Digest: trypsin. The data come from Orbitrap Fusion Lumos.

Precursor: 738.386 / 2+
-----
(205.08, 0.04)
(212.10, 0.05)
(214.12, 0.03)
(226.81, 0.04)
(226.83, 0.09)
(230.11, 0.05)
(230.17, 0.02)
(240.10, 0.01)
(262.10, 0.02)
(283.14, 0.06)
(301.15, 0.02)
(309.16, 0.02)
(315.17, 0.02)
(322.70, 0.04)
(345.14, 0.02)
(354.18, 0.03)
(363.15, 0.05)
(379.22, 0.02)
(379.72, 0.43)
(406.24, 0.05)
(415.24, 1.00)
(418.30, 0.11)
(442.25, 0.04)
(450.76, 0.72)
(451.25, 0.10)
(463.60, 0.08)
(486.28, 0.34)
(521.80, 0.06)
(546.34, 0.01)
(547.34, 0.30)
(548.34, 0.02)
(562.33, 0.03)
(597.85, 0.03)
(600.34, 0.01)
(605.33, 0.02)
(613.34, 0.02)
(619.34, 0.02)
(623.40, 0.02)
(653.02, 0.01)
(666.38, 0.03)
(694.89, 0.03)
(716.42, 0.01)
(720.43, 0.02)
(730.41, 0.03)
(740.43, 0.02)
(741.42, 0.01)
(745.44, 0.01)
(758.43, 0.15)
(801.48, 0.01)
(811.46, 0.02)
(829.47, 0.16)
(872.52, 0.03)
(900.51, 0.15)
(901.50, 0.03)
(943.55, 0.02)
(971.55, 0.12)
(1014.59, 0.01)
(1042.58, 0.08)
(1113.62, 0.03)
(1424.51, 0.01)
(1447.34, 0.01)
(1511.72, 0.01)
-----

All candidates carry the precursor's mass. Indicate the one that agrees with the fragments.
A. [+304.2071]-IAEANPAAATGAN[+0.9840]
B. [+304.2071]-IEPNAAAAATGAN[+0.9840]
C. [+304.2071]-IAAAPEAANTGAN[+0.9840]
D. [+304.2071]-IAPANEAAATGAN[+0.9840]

The answer is [+304.2071]-IEPNAAAAATGAN[+0.9840], option B. Ion types: b and y; matched: 8 for A, 11 for B, 5 for C and 8 for D.

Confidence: 0.99
Labelled peaks: b2 at 547.34, b5 at 829.47, b6 at 900.51, b4 at 758.43, b7 at 971.55, b1 at 418.30, b8 at 1042.58, internal PNA at 283.14, internal ATG at 230.11, y4 at 363.15, internal ATG-H2O at 212.10, y2 at 205.08, internal PNAA at 354.18, b9 at 1113.62, internal AAA at 214.12, a6 at 872.52, internal AATG at 301.15, y4-H2O at 345.14, y3 at 262.10, b4-H2O at 740.43, a7 at 943.55, b5-H2O at 811.46, internal AAAT at 315.17, a5 at 801.48, a8 at 1014.59